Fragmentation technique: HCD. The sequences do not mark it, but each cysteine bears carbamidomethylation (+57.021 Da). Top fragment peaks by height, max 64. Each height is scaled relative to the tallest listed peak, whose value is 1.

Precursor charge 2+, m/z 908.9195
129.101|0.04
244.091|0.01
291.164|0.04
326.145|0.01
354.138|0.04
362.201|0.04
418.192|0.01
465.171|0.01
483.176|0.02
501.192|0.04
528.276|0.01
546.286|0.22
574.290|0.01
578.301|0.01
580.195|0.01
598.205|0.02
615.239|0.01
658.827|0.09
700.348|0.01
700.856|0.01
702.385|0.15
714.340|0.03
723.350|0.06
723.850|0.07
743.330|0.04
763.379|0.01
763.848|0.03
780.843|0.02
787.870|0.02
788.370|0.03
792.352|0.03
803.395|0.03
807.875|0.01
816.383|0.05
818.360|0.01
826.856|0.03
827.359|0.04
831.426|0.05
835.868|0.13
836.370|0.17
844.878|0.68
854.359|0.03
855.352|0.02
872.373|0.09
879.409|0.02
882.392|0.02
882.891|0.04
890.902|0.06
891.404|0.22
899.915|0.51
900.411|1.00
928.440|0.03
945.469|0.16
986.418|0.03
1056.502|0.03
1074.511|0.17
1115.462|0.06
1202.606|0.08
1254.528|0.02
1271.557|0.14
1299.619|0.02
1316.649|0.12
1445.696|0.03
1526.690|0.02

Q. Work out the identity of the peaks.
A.
- y1-H2O, 129.10
- internal EN, 244.09
- y3, 291.16
- b5-H2O, 354.14
- y4, 362.20
- b6-H2O, 483.18
- b6, 501.19
- y6-H2O, 528.28
- y6, 546.29
- b7-NH3, 598.21
- b7, 615.24
- y12(2+), 658.83
- y7, 702.39
- y13-H2O(2+), 714.34
- y13(2+), 723.35
- y13(2+)+i, 723.85
- b8, 743.33
- b15(2+), 763.85
- y14(2+), 787.87
- y14(2+)+i, 788.37
- b16(2+), 792.35
- y15-NH3(2+), 807.88
- y15(2+), 816.38
- b17-H2O(2+), 826.86
- b17-NH3(2+), 827.36
- y8, 831.43
- b17(2+), 835.87
- y16-NH3(2+), 836.37
- b9-H2O, 854.36
- b9-NH3, 855.35
- b9, 872.37
- precursor-H2O(2+), 899.92
- precursor-NH3(2+), 900.41
- y9-NH3, 928.44
- y9, 945.47
- b10, 986.42
- y10-H2O, 1056.50
- y10, 1074.51
- b11, 1115.46
- y11, 1202.61
- b12-NH3, 1254.53
- b12, 1271.56
- y12-NH3, 1299.62
- y12, 1316.65
- y13, 1445.70
- b15, 1526.69

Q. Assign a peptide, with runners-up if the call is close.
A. {"GAGGEENKENERPSAGSK": 0.99}

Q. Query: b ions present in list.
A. b6, b7, b8, b9, b10, b11, b12, b15, b16 and b17.

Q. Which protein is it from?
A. Signal recognition particle subunit SRP68 (SRP68, Q9UHB9), residues 32 to 49.

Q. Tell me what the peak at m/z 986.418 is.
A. The ion observed at m/z 986.418 is b10. It represents the first 10 residues (GAGGEENKEN), charge 1+.